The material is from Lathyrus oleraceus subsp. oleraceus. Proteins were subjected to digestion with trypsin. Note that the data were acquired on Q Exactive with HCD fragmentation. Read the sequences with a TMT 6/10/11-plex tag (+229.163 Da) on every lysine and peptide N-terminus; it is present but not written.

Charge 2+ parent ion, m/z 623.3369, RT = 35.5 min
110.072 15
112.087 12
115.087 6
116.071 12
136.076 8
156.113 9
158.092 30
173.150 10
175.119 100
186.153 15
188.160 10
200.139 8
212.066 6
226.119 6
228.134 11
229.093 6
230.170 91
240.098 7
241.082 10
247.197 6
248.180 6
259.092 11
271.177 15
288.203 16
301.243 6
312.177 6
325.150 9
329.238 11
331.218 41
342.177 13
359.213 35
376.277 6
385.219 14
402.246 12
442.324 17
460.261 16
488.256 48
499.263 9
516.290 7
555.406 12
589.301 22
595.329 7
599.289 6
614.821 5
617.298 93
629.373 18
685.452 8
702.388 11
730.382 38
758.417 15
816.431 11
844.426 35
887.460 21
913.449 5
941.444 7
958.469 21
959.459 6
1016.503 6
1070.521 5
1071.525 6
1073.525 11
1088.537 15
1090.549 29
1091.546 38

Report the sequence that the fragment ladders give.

The neutral mass of the precursor (m/z 623.3369, 2+) is 1244.659 Da.

y series | from C-terminus | start H2O + H+ (19.018):
y1 175.119: +156.101 = R
y2 288.203: +113.084 = L/I
y3 402.246: +114.043 = N
y4 516.290: +114.044 = N
y5 629.373: +113.083 = L/I
y6 758.417: +129.044 = E
y7 887.460: +129.043 = E
Subtract the last y ion from the whole peptide (MH+): 358.21 = E with the terminal +229.16

b series (read from the N-terminus; start 1.007, a proton):
b1 359.213: +358.206 = E with the terminal +229.16
b2 488.256: +129.043 = E
b3 617.298: +129.042 = E
b4 730.382: +113.084 = L/I
b5 844.426: +114.044 = N
b6 958.469: +114.043 = N
The gap from the last b ion to the whole peptide (MH+, less water) is 269.19, which corresponds to maybe L/I + R; order not shown

Calculated mass 1244.656 Da; matched peptide EEELNNLR. The mass differences alone cannot distinguish L from I.

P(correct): 99%
Peak annotations: y1 175.119; b3 617.298; intact tag 230.170; b2 488.256; a1 331.218; b4 730.382; b5 844.426; b1 359.213; y1-NH3 158.092; a3 589.301; b6 958.469; y7 887.460; y5 629.373; a2 460.261; y2 288.203; y2-NH3 271.177; y6 758.417; y3-NH3 385.219; internal LNN 342.177; y3 402.246; imm(R-NH3) 112.087; internal EE 259.092; a4 702.388; a5 816.431; internal LN 228.134; internal EE-H2O 241.082; y4-NH3 499.263; internal LN-CO 200.139; y4 516.290; b6-NH3 941.444; internal NN 229.093; b3-H2O 599.289; p-NH3²⁺ 614.821